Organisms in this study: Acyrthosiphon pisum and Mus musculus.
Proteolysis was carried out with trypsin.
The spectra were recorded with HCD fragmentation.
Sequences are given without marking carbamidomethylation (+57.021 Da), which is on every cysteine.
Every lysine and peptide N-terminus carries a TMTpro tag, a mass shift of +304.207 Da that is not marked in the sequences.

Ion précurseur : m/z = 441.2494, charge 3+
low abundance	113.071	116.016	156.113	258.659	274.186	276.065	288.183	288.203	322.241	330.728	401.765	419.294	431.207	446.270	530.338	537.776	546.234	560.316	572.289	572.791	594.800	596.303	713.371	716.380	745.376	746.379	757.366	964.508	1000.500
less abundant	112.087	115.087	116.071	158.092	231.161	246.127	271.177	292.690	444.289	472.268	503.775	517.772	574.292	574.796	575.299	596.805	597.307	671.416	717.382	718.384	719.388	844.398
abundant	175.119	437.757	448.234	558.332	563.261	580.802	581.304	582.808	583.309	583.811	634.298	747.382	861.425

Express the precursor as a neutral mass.
The expression (m/z − 1.00728) × 3 evaluates to 1320.726 Da.

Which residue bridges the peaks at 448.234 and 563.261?
The spacing of 115.027 matches aspartate (D), whose residue mass is 115.027.

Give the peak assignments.
- y3, 448.23
- b5 2+, 437.76
- y5, 634.30
- y1, 175.12
- y4, 563.26
- b2-NH3, 558.33
- y7, 861.43
- y6, 747.38
- b6 2+, 517.77
- y1-NH3, 158.09
- imm. R-NH3, 112.09
- b1 2+, 231.16
- y7-NH3, 844.40
- y2-NH3, 271.18
- b3-NH3, 671.42
- y2, 288.20
- y3-NH3, 431.21
- internal-DC, 276.07
- y4-NH3, 546.23
- b2 2+, 288.18

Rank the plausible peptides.
- RNLADCLR, probability 99%

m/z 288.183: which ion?
The peak at m/z 288.183 is b2 2+: the first 2 residues (RN), charge 2+.